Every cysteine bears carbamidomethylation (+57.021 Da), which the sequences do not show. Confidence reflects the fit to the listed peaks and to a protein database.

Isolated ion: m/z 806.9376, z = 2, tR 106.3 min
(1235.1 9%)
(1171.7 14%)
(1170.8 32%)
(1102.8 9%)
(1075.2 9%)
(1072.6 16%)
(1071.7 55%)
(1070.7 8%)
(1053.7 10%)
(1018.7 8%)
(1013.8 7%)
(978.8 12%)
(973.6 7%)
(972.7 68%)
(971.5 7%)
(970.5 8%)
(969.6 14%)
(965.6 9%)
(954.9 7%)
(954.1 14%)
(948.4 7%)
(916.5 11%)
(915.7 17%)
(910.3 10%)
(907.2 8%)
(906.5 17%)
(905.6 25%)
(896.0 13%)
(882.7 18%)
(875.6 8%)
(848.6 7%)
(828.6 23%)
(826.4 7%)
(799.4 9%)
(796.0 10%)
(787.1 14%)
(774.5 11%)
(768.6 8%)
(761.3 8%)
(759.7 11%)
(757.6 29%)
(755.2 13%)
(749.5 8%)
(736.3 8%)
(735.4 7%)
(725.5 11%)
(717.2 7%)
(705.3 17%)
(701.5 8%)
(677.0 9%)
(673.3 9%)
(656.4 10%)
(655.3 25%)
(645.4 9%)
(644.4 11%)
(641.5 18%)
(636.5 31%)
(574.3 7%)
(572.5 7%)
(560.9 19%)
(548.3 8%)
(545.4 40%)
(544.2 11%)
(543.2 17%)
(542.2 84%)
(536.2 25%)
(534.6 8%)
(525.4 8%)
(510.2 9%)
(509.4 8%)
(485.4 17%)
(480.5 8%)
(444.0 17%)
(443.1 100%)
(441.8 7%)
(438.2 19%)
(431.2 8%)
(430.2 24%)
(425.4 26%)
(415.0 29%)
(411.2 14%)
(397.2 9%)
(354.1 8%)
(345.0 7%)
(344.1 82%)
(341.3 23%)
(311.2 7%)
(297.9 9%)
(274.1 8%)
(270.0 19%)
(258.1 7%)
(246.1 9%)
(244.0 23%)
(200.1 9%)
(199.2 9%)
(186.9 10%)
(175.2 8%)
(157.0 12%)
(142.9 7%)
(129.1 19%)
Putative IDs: no reliable match

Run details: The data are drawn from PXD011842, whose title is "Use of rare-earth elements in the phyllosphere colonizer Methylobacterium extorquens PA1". The analysed material came from Methylorubrum extorquens PA1. The sample: strain: PA1; material: bacterial cells. Cleavage enzyme: trypsin. Fragment spectra were generated by HCD and measured on Orbitrap Fusion. MS2 resolution: low (0.5 m/z tolerance).